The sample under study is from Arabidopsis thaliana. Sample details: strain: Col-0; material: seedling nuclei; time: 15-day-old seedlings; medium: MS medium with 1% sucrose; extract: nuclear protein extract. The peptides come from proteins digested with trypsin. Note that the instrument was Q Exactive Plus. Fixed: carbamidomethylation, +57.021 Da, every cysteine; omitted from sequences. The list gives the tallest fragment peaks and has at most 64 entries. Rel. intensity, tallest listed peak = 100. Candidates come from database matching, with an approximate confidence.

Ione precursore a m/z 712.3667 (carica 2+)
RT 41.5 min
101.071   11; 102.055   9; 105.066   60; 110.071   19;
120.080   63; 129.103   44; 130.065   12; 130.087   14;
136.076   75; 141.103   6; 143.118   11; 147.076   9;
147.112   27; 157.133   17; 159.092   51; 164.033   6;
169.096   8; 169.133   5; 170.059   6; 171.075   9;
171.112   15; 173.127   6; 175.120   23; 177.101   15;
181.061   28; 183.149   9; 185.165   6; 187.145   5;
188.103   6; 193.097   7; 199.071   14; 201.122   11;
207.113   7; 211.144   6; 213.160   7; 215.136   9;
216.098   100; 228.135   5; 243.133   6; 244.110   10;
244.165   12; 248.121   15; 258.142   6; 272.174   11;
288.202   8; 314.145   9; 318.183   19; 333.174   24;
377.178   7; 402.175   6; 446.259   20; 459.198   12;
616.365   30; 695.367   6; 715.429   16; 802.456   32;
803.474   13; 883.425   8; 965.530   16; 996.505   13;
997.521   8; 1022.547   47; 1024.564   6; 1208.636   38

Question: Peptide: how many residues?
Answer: A total of 13 residues.

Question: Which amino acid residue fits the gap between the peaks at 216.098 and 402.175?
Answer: Gap 186.077: tryptophan (W), residue mass 186.079.

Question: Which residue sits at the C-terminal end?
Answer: K (lysine).

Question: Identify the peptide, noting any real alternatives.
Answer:
#1 SQWGYSVGLLGEK	almost certain, 99%

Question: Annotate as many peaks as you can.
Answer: 147.112 (y1) | 333.174 (y3) | 446.259 (y4) | 616.365 (y6) | 715.429 (y7) | 802.456 (y8) | 965.530 (y9) | 1022.547 (y10) | 1208.636 (y11) | 216.098 (b2) | 402.175 (b3) | 459.198 (b4) | 129.103 (y1-18) | 130.087 (y1-17) | 258.142 (y2-18) | 199.071 (b2-17) | 188.103 (a2) | 143.118 (internal-GL-28) | 171.112 (internal-GL) | 101.071 (imm. Q) | 102.055 (imm. E) | 136.076 (imm. Y) | 159.092 (imm. W)

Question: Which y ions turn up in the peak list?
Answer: y1, y3, y4, y6, y7, y8, y9, y10 and y11.

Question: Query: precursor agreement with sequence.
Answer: A theoretical m/z of 712.3644 puts the error at +3.2 ppm.

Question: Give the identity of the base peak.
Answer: For m/z 216.098, the assignment is b2: the first 2 residues (SQ), charge 1+.

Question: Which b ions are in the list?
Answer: b2, b3 and b4.